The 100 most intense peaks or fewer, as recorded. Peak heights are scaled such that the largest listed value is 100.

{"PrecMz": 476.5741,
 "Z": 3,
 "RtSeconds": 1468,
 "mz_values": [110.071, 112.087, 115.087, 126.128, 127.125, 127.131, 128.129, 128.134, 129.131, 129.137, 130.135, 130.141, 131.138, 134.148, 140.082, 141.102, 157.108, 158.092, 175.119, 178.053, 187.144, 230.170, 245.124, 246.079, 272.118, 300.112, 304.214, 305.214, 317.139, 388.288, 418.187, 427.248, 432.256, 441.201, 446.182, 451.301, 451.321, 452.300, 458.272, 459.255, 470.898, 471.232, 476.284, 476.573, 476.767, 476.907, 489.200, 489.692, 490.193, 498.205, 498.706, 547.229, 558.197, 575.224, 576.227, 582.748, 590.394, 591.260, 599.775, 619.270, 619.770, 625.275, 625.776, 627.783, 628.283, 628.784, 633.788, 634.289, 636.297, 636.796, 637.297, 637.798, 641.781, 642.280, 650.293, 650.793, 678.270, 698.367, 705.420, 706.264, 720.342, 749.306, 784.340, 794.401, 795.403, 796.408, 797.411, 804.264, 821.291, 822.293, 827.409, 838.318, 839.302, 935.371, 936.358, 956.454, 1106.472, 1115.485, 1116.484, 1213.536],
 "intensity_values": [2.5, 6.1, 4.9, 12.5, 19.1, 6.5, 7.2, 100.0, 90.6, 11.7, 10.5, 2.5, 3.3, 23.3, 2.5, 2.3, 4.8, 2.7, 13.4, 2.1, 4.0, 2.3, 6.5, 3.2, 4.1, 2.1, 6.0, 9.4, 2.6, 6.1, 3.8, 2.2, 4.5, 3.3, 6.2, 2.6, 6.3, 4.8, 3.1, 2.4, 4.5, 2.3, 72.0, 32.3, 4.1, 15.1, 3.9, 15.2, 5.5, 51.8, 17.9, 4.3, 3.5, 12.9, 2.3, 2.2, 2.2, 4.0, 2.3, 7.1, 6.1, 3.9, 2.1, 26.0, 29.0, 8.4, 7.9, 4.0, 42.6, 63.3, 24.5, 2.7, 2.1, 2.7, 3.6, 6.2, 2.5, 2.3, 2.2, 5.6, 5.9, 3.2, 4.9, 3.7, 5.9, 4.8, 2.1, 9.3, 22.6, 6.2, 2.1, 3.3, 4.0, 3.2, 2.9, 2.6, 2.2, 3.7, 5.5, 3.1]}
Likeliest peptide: RC[Carbamidomethyl]EEMDRK[TMTpro] (high, 99%)
PTMs: carbamidomethylation on C2 and a TMTpro tag on K8 | Molecular formula: C50[13C]7H99N17[15N]2O19S2 | Explained intensity: 45% | Bond coverage: 6 of 7 | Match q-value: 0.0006 | Neutral mass: 1426.700 Da | Order not fixed by the main ion series: R1-C2
Ions assigned: immonium R-NH3 112.09 | reporter ion 126.13 | reporter ion 127.13 | reporter ion 127.13 | reporter ion 128.13 | reporter ion 128.13 | reporter ion 129.13 | reporter ion 129.14 | reporter ion 130.14 | reporter ion 130.14 | reporter ion 131.14 | reporter ion 134.15 | b2-NH3+ 300.11 | y2++ 304.21 | intact tag 305.21 | b2+ 317.14 | a3+ 418.19 | y4++ 427.25 | b3+ 446.18 | y1+ 451.32 | prec-NH3+++ 470.90 | prec-NH3+++ 13C 471.23 | prec+++ 476.57 | prec+++ 13C 476.91 | b7++ 489.20 | a4+ 547.23 | b4-NH3+ 558.20 | b4+ 575.22 | b4+ 13C 576.23 | y2-NH3+ 590.39 | a5+ 678.27 | y3-NH3+ 705.42 | b5+ 706.26 | b6-NH3+ 804.26 | b6+ 821.29 | b6+ 13C 822.29

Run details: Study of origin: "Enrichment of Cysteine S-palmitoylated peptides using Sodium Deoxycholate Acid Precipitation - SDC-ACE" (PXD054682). The study covers Acyrthosiphon pisum and Mus musculus. Sample details: material: tissue membrane protein fraction (pooled TMT mix of six tissues); tmt channels: kidney, heart, brain, liver, brown adipose tissue, white adipose tissue (2 replicates each), tissue mixture; extract: SDC-ACE enriched de-palmitoylated peptides; method: TMTpro labelling, high pH RP fractionation, Orbitrap Exploris 480, HCD; fraction: high pH fraction 04. The proteins were cleaved with trypsin. Fragmentation type: HCD.